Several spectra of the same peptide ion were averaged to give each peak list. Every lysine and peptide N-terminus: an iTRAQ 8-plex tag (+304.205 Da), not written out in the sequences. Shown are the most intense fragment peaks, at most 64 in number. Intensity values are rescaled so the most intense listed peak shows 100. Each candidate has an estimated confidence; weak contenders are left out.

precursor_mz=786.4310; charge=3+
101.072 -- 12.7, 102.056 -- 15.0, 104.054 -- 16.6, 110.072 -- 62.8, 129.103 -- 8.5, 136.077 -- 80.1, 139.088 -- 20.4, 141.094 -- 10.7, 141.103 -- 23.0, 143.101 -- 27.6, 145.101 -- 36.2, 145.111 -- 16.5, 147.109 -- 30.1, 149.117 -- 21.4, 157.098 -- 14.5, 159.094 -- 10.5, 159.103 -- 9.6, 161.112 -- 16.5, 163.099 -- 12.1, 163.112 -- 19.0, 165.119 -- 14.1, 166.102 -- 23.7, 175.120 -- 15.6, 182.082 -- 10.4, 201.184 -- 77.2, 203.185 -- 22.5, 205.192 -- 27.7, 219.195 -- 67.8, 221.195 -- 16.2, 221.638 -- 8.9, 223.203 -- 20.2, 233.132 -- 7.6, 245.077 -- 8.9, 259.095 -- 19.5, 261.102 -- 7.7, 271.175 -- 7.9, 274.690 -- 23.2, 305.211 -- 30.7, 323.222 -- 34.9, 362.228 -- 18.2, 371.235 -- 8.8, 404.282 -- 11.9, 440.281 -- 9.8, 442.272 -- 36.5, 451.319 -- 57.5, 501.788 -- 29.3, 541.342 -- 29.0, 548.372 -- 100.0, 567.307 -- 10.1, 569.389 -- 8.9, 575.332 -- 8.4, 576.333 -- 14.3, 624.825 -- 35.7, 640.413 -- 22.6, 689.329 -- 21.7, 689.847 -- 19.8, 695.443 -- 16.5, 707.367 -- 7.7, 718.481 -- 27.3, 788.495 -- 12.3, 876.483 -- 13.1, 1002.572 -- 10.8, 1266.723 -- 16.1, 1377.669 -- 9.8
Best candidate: HVVTFNMDEYVGLPK
Reliability: 0.99
PTMs: only the fixed ones | Formula: C94[13C]14H169N25[15N]2O29S | Monoisotopic mass: 2356.2711 Da | Intensity explained: 46% | Protein match: Glucosamine-6-phosphate deaminase (nagB, P0A759) | Order taken from the database: F5-N6, Y10-V11, G12-L13
Assignments: [(102.056, "immonium E"), (104.054, "immonium M"), (110.072, "immonium H"), (129.103, "VG-CO internal"), (136.077, "immonium Y"), (157.098, "VG internal"), (221.638, "b1²⁺"), (245.077, "DE internal"), (271.175, "b2²⁺"), (274.690, "y2²⁺"), (305.211, "cleaved tag"), (362.228, "b4-H2O²⁺"), (371.235, "b4²⁺"), (442.272, "b1"), (451.319, "y1"), (501.788, "b6²⁺"), (541.342, "b2"), (548.372, "y2"), (567.307, "b7²⁺"), (624.825, "b8²⁺"), (640.413, "b3"), (718.481, "y4"), (1002.572, "b6"), (1377.669, "b9")]

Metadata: Derived from Escherichia coli. The technique used to fragment the peptides was HCD.